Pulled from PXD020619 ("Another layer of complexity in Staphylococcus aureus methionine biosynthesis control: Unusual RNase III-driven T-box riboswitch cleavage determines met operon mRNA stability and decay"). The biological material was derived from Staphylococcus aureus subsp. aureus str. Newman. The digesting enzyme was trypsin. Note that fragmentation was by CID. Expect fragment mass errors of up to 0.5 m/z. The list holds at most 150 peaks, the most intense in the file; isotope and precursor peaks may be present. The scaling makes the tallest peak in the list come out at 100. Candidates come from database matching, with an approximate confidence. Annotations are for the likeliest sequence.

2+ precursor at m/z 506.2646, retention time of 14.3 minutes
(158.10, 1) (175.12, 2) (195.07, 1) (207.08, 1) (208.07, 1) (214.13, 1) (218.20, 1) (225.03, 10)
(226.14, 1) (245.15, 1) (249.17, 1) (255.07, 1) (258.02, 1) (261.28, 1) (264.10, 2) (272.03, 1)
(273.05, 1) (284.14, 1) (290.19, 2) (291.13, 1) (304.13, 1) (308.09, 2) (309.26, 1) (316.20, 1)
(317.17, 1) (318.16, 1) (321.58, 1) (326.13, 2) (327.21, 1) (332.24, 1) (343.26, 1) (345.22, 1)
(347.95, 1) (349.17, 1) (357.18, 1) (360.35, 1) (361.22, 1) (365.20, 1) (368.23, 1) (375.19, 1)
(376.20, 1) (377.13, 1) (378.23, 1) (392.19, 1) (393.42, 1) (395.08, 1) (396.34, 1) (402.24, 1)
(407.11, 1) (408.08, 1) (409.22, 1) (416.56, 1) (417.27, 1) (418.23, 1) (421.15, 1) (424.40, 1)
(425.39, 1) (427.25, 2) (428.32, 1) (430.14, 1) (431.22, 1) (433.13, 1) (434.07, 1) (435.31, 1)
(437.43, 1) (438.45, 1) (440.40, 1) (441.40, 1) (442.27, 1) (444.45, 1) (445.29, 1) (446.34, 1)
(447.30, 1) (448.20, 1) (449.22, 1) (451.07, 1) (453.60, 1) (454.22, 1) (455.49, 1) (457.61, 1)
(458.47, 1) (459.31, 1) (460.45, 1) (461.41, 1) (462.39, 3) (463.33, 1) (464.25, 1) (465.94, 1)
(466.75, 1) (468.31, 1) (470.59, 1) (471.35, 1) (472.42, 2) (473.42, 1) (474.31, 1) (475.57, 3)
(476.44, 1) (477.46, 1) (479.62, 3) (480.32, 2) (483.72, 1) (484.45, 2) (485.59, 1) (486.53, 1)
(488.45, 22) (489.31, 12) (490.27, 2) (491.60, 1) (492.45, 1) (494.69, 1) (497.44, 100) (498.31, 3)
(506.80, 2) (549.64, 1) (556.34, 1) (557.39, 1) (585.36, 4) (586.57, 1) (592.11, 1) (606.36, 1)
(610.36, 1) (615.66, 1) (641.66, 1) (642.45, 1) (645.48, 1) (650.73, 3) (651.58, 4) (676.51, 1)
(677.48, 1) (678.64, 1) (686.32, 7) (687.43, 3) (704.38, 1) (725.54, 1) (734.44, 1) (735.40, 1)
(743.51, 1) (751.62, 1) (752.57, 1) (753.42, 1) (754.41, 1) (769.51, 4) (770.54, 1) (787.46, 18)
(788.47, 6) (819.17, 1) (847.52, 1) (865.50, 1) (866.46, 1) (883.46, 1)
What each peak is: {"225.03": "b_2", "326.13": "b_3", "488.45": "y_4", "497.44": "precursor-H2O^2", "585.36": "y_5", "686.32": "y_6", "687.43": "y_6 isotope", "769.51": "y_7-H2O", "770.54": "y_7-H2O isotope", "787.46": "y_7", "788.47": "y_7 isotope"}
Top candidate: SHTTPNNLK (very high)
Precursor error: +0.1 ppm | Intensity explained: 56% | Cleavages seen: 4 of 8 | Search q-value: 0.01 | Protein match: ATP-dependent Clp protease ATP-binding subunit ClpC (clpC, Q99W78) | Position in protein: 406-414 | Neutral mass: 1010.515 Da | Order not fixed by the main ion series: S1-H2, N6-K9